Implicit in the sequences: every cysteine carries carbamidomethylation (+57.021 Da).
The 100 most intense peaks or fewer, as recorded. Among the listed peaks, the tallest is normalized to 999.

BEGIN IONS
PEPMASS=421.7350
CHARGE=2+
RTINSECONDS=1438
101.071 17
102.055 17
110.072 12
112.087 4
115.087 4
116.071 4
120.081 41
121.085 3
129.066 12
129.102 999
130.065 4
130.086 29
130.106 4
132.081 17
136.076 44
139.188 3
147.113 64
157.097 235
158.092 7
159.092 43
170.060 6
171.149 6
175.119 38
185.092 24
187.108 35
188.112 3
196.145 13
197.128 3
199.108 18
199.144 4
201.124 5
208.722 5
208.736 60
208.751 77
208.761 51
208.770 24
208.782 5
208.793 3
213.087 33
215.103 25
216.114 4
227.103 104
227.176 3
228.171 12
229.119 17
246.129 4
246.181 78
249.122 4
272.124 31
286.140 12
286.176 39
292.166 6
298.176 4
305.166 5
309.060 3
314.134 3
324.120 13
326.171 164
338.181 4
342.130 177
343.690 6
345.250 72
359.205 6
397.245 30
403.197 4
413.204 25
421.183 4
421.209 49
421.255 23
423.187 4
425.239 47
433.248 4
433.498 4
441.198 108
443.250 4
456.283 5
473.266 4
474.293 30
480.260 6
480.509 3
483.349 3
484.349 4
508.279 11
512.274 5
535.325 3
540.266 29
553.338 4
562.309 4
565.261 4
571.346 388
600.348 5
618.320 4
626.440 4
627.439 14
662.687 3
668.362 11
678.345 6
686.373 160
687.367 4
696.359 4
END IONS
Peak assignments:
ion	m/z
Imm-E	102.055
a2	129.102
y1-NH3	130.086
a2 isotope	130.106
y1	147.113
b2	157.097
VV-CO internal	171.149
DP-CO internal	185.092
VD-CO internal	187.108
VD-CO internal isotope	188.112
PE-CO internal	199.108
VV internal	199.144
EV-CO internal	201.124
DP internal	213.087
VD internal	215.103
PE internal	227.103
y2-H2O	228.171
EV internal	229.119
y2	246.181
b3	272.124
y5^2	286.176
DPE-H2O internal	324.120
PEV internal	326.171
DPE internal	342.130
y6^2	343.690
y3	345.250
PEVV internal	425.239
VDPE internal	441.198
y4-H2O	456.283
y4	474.293
y5-H2O	553.338
y5	571.346
y6-H2O	668.362
b7-H2O	678.345
y6	686.373
b7	696.359
Peptide call: GVDPEVVK, 0.99
Mods: none | Elemental formula: C37H63N9O13 | Calculated mass: 841.4545 Da | Precursor error: +1.1 ppm | Intensity explained: 78% | Backbone bonds with an ion: 6 of 7 | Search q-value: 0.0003 | Residues whose order the peaks leave open: G1-V2

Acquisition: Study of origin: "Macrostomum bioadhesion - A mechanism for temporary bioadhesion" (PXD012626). This sample is of Macrostomum lignano origin. Experimental condition: strain: DV1; material: tail tissue; extract: deglycosylated. The peptides come from proteins digested with trypsin. These are HCD spectra acquired on Q Exactive.